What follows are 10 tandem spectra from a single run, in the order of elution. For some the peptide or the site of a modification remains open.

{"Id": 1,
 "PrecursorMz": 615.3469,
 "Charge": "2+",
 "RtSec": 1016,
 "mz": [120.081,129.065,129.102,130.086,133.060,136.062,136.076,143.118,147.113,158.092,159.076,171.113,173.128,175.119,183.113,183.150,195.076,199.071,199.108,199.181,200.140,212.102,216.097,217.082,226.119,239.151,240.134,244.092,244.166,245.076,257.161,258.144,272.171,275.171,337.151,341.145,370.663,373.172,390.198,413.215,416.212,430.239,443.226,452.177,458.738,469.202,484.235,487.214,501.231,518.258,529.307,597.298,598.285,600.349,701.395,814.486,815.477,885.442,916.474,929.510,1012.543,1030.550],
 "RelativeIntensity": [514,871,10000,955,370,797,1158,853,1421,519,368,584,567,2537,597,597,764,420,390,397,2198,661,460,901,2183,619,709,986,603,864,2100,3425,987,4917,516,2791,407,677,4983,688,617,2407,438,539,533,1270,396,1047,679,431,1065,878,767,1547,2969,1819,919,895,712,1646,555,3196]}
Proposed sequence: AKTDLTAVPASR
Posterior probability: 99%
Alternatives: none found
Formula: C52H92N16O18 | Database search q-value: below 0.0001 | Measured neutral mass: 1228.679 Da | Order not shown by the fragments: A1-K2, P9-S11
Annotated peaks: 158.092 y1-NH3, 175.119 y1, 183.113 b2-NH3, 200.140 b2, 413.215 y4-NH3, 416.212 b4, 430.239 y4, 529.307 b5, 600.349 y6, 701.395 b7, 814.486 y8, 929.510 y9, 1012.543 y10-H2O, 1030.550 y10

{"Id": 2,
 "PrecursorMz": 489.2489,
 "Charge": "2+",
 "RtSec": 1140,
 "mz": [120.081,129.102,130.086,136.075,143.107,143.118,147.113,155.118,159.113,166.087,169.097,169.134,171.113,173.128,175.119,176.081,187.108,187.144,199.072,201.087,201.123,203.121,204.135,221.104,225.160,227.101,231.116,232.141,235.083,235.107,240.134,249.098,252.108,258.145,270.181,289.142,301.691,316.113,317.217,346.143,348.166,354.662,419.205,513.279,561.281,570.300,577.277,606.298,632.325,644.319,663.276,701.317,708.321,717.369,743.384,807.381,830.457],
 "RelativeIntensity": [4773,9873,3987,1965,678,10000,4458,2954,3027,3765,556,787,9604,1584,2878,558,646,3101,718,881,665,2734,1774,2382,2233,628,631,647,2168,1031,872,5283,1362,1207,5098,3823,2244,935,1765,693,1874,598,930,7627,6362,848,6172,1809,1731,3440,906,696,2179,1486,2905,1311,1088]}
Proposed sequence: AVVMPTM(ox)GR
Posterior probability: 85%
Alternatives: AVVM(ox)PTMGR [15%]
Same sequence; the site is what is uncertain.
Formula: C40H72N12O12S2 | Measured neutral mass: 976.483 Da | Order not shown by the fragments: A1-V2, P5-M7
Annotated peaks (first sequence): 143.118 a2, 171.113 b2, 175.119 y1, 232.141 y2, 270.181 b3, 289.142 y5(2+), 346.143 int PTM(ox), 354.662 y6(2+), 513.279 y5-CH4SO, 577.277 y5, 644.319 y6-CH4SO, 708.321 y6, 743.384 y7-CH4SO, 807.381 y7

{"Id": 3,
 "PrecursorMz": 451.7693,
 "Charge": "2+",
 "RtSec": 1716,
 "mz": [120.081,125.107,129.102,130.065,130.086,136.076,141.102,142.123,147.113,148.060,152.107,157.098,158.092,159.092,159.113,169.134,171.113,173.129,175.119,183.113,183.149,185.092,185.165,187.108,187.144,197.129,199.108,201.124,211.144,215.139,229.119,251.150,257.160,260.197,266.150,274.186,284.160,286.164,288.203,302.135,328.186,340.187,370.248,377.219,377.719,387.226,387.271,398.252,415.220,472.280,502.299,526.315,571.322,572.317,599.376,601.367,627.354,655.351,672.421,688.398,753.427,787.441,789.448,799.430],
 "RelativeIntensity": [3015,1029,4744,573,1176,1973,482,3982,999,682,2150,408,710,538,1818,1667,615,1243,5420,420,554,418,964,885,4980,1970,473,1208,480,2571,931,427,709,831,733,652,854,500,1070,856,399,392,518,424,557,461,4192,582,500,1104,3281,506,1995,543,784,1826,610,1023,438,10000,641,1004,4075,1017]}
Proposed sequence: LTSVDLVR
Posterior probability: 99%
Alternatives: none found
Formula: C39H71N11O13 | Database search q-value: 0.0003 | Measured neutral mass: 901.524 Da | Order not shown by the fragments: none
Annotated peaks: 158.092 y1-NH3, 159.113 int SV-CO, 175.119 y1, 187.108 int SV, 187.144 a2, 197.129 b2-H2O, 201.124 int DL-CO, 215.139 b2, 229.119 int DL, 257.160 y2-NH3, 274.186 y2, 284.160 b3-H2O, 302.135 int SVD, 328.186 int VDL, 370.248 y3-NH3, 387.271 y3, 415.220 int SVDL, 502.299 y4, 601.367 y5, 688.398 y6, 789.448 y7

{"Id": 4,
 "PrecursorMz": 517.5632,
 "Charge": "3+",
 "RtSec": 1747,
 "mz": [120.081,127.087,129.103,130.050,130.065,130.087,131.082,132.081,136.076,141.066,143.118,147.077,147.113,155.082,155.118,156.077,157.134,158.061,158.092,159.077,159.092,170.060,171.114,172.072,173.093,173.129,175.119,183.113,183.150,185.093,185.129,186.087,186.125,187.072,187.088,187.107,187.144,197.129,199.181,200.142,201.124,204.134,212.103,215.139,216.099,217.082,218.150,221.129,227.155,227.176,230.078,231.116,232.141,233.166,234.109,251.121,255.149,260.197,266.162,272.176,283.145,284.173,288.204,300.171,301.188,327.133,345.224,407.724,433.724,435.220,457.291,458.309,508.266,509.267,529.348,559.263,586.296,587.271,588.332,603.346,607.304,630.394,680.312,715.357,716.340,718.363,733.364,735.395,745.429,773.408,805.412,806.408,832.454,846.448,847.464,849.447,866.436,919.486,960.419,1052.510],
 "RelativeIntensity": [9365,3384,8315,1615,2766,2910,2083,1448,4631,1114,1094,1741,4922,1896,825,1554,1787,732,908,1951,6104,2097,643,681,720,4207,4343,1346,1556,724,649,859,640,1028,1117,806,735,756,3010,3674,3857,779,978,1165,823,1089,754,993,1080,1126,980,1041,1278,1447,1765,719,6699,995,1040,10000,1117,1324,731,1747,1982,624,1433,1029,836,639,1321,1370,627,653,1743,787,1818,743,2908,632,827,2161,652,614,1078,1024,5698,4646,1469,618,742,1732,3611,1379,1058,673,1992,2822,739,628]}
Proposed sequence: GPNDDGEMFMRPGK
Posterior probability: 99%
Alternatives: none found
Formula: C64H99N19O22S2 | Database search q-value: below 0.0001 | Measured neutral mass: 1549.668 Da | Order not shown by the fragments: G1-P2, N3-D5, G6-E7
Annotated peaks: 120.081 immonium F, 127.087 a2, 129.103 y1-H2O, 130.087 y1-NH3, 147.113 y1, 155.082 b2, 186.125 y2-H2O, 187.107 y2-NH3, 204.134 y2, 301.188 y3, 327.133 int PND, 433.724 y7(2+), 435.220 int FMR, 457.291 y4, 588.332 y5, 718.363 y6-NH3, 735.395 y6, 866.436 y7, 1052.510 y9

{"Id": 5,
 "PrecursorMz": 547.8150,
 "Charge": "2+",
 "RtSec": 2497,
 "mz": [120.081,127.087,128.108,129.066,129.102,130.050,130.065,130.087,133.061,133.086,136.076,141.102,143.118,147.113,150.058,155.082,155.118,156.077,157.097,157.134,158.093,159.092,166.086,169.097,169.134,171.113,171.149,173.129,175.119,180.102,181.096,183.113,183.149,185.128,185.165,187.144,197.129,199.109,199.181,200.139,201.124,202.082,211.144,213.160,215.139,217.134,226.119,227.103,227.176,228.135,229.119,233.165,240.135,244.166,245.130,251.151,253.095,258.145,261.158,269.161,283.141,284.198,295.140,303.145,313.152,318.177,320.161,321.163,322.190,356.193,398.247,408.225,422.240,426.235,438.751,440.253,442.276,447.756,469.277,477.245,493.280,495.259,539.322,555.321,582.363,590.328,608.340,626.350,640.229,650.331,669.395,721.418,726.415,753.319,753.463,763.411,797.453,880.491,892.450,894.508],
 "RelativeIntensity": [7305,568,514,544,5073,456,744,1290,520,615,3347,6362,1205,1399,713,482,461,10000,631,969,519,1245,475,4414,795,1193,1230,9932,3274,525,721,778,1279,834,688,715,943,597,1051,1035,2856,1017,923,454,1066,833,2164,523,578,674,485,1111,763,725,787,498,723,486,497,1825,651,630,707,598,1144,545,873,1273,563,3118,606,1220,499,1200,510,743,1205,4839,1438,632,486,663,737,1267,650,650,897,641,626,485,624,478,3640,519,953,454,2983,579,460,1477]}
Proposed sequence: SLPAGSLISLH
Posterior probability: 99%
Alternatives: none found
Formula: C49H83N13O15 | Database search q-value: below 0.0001 | Measured neutral mass: 1093.615 Da | Order not shown by the fragments: S1-L2
Annotated peaks: 156.077 y1, 173.129 a2, 183.113 b2-H2O, 201.124 b2, 226.119 int PAG, 240.135 int GSL-H2O, 251.151 y2-H2O, 258.145 int GSL, 269.161 y2, 313.152 int PAGS, 356.193 y3, 408.225 b5-H2O, 426.235 b5, 438.751 y9-H2O(2+), 447.756 y9(2+), 469.277 y4, 495.259 b6-H2O, 539.322 int PAGSLI, 582.363 y5, 608.340 b7-H2O, 626.350 b7, 669.395 y6, 721.418 b8-H2O, 726.415 y7, 797.453 y8, 894.508 y9

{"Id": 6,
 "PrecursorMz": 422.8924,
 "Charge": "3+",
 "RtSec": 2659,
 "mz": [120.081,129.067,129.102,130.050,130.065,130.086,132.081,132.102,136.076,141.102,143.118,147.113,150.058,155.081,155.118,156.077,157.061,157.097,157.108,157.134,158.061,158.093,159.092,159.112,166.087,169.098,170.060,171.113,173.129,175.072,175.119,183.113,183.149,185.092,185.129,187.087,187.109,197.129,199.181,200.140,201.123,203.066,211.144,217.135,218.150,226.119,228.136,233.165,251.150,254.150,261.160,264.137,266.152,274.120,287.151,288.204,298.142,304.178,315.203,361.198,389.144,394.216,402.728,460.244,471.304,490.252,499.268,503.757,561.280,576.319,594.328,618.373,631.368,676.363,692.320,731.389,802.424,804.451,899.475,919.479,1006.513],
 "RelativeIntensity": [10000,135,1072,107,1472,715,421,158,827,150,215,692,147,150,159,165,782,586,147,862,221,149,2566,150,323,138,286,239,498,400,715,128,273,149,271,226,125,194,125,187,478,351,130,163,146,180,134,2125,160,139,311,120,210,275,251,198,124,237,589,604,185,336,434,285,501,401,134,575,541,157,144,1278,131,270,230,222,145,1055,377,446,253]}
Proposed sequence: FLSDWFRPAK
Posterior probability: 99%
Alternatives: none found
Formula: C62H87N15O14 | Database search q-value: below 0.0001 | Measured neutral mass: 1265.655 Da | Order not shown by the fragments: F1-L2
Annotated peaks: 120.081 immonium F, 129.102 y1-H2O, 130.086 y1-NH3, 141.102 int PA-CO, 147.113 y1, 159.092 immonium W, 169.098 int PA, 175.072 int SD-CO, 200.140 y2-H2O, 201.123 y2-NH3, 203.066 int SD, 218.150 y2, 233.165 a2, 261.160 b2, 304.178 int FR, 315.203 y3, 389.144 int SDW, 394.216 y6-NH3(2+), 402.728 y6(2+), 460.244 y7(2+), 471.304 y4, 503.757 y8(2+), 618.373 y5, 804.451 y6, 919.479 y7, 1006.513 y8

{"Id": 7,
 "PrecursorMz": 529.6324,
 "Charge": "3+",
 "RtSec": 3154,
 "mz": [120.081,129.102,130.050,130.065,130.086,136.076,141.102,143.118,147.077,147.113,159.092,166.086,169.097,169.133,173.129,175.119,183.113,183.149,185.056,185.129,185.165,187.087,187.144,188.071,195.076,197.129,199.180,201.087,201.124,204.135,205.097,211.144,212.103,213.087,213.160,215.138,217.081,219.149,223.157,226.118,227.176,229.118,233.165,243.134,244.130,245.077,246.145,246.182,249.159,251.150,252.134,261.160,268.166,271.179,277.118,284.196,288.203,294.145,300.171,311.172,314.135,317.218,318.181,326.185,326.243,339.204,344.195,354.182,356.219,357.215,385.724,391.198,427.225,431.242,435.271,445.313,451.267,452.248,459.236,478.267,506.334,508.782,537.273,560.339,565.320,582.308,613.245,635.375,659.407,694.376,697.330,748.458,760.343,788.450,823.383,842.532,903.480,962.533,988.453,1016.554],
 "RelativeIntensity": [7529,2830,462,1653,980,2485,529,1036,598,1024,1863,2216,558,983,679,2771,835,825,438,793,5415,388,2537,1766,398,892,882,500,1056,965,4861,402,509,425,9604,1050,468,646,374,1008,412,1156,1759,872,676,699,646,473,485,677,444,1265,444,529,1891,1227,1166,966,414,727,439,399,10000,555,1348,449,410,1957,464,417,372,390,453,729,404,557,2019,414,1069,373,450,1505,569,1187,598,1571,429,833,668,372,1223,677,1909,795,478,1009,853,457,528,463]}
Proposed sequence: NPVFLLDEVDKLGK
Posterior probability: 99%
Alternatives: none found
Formula: C73H119N17O22 | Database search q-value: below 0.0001 | Measured neutral mass: 1585.875 Da | Order not shown by the fragments: N1-P2
Annotated peaks: 120.081 immonium F, 129.102 y1-H2O, 130.086 y1-NH3, 147.113 y1, 195.076 b2-NH3, 204.135 y2, 212.103 b2, 223.157 y4(2+), 294.145 b3-NH3, 311.172 b3, 317.218 y3, 385.724 y7-H2O(2+), 445.313 y4, 452.248 y8(2+), 508.782 y9(2+), 560.339 y5, 565.320 y10(2+), 659.407 y6, 788.450 y7, 903.480 y8, 1016.554 y9

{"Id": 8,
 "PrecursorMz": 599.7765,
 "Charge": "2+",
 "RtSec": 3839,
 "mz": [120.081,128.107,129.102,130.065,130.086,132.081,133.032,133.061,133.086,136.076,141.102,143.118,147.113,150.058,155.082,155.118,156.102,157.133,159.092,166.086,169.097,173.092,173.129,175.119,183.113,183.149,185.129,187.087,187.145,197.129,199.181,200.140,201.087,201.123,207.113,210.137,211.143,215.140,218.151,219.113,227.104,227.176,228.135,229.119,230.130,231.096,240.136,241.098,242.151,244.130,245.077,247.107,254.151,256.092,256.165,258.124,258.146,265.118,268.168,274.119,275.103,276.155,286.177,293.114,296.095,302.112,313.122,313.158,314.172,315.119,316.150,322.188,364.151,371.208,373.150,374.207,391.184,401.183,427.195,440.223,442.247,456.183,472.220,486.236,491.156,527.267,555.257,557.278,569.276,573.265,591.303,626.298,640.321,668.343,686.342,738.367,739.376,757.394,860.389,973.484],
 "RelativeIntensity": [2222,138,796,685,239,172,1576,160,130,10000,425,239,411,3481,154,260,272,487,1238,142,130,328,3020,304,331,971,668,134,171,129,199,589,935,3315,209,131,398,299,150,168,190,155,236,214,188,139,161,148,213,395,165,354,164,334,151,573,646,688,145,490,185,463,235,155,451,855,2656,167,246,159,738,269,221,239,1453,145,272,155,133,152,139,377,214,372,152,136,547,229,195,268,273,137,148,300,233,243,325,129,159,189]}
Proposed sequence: TVDWALAEYM
Posterior probability: 99%
Alternatives: none found
Formula: C55H79N11O17S | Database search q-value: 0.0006 | Measured neutral mass: 1197.538 Da | Order not shown by the fragments: T1-V2, W4-A5, L6-A7
Annotated peaks: 136.076 immonium Y, 150.058 y1, 157.133 int AL-CO, 159.092 immonium W, 173.092 int AE-CO, 173.129 a2, 183.113 b2-H2O, 185.129 int AL, 201.087 int AE, 201.123 b2, 230.130 int WA-CO, 256.165 int ALA, 258.124 int WA, 265.118 int EY-CO, 274.119 int DW-CO, 275.103 int EY-H2O, 293.114 int EY, 302.112 int DW, 313.122 y2, 314.172 int LAE, 316.150 b3, 364.151 int AEY, 371.208 int WAL, 373.150 int DWA, 401.183 int VDW, 442.247 int WALA, 472.220 int VDWA, 486.236 int DWAL, 555.257 b5-H2O, 573.265 b5, 668.343 b6-H2O, 739.376 b7-H2O, 757.394 b7

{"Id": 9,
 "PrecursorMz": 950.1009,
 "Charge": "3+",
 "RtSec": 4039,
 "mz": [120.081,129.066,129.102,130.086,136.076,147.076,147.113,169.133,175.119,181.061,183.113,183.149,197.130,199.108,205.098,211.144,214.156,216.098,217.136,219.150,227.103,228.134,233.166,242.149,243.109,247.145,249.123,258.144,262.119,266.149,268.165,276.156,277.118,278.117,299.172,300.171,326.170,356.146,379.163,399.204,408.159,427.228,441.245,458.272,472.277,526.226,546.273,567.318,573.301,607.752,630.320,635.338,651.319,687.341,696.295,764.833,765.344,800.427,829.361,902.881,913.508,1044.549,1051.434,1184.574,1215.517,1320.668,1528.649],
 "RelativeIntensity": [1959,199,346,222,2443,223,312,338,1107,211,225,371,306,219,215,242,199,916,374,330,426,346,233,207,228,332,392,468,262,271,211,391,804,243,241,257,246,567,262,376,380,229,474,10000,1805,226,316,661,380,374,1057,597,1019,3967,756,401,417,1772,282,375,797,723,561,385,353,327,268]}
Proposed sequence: DSSPHATPEEYSQVFEMLLGGDPSVR
Posterior probability: 90%
Alternatives: none found
Formula: C123H186N32O44S | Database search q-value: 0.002 | Measured neutral mass: 2847.281 Da | Order not shown by the fragments: D1-T7, P8-E10, S12-V14, F15-E16, P23-V25
Annotated peaks: 120.081 immonium F, 136.076 immonium Y, 175.119 y1, 199.108 int TP, 216.098 int SQ, 219.150 int VF-CO, 227.103 int PE, 228.134 int QV, 247.145 int VF, 249.123 int FE-CO, 277.118 int FE, 356.146 int PEE, 379.163 int YSQ, 408.159 int FEM, 441.245 y4-NH3, 458.272 y4, 526.226 b10(2+), 573.301 y5, 607.752 b11(2+), 630.320 y6, 687.341 y7, 696.295 b7, 764.833 b14(2+), 800.427 y8, 829.361 b15-H2O(2+), 902.881 b16(2+), 913.508 y9, 1044.549 y10, 1051.434 b10, 1320.668 y12, 1528.649 b14

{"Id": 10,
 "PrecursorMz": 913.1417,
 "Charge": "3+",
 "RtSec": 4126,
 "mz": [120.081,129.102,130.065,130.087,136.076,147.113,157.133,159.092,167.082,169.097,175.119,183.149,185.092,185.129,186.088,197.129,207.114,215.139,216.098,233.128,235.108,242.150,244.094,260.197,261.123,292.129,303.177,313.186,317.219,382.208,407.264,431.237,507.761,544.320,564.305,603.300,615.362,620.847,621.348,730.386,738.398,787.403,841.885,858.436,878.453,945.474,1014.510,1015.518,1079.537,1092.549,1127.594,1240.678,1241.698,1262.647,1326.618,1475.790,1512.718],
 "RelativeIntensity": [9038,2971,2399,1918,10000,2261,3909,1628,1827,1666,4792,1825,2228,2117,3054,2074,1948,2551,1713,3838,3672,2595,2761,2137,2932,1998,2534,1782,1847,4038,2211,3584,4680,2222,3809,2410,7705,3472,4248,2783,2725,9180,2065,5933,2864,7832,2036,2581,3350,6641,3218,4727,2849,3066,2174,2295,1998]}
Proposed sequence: unassigned
Measured neutral mass: 2736.403 Da

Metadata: Organism(s): Mus musculus. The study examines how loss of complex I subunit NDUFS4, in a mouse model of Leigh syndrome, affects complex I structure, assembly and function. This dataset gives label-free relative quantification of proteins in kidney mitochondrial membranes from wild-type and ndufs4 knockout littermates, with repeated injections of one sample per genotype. Experimental condition: material: kidney mitochondrial membranes; genotype: wild type; health: healthy; time: age 4-5 weeks. Proteolysis: trypsin. Mass spectrometer: Q Exactive HF. Fragmentation method: HCD.